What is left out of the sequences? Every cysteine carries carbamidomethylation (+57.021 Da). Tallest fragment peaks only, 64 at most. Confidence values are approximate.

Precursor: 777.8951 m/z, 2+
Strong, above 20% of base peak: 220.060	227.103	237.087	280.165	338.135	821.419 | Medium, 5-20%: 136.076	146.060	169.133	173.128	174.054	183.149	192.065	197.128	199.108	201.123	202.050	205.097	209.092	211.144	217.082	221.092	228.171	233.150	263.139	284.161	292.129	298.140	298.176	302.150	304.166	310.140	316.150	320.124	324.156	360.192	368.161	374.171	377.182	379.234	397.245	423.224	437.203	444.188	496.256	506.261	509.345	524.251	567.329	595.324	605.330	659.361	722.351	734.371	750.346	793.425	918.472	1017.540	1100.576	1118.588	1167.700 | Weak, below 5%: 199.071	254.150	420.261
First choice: VKGYFPEPVTVTW[Dioxidation] [90%]
PTMs: dioxidation on W13
Theoretical neutral mass: 1553.7766 Da
Cleavages seen: 8 of 12
Neutral mass: 1553.776 Da
Order not fixed by the main ion series: V1-K2, G3-F5, P6-E7
Peak identities:
237.087,y1 +W[Dioxidation]
338.135,y2 +T
437.203,y3 +V
734.371,y6 +PVT
228.171,b2 +VK
595.324,b5 +GYF
821.419,b7 +PE
918.472,b8 +P
1017.540,b9 +V
1118.588,b10 +T
320.124,y2-H2O
211.144,b2-NH3
1100.576,b10-H2O
567.329,a5
793.425,a7
280.165,PVT-H2O internal
298.176,PVT internal
324.156,PEP internal
368.161,GYF internal
374.171,FPE internal
397.245,PVTV internal
423.224,PEPV internal
496.256,KGYF internal
136.076,immonium Y

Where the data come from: Origin (species): Caenorhabditis elegans. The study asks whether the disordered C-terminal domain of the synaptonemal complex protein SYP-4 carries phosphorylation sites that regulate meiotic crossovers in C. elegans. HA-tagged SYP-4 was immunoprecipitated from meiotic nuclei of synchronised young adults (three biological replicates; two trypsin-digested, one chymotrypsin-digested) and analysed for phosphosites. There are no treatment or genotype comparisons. Conditions of this sample: strain: syp-4::ha(ie29); gfp::cosa-1(meIs8); genotype: HA-tagged SYP-4, GFP-tagged COSA-1; material: meiotic nuclei from germline; time: young adult (48 hours after L1); medium: peptone-enriched nematode growth medium with E. coli OP50; treatment: bait: anti-HA antibody (SYP-4::HA); extract: anti-HA immunoprecipitation, in-gel digestion. The peptides result from digestion with chymotrypsin.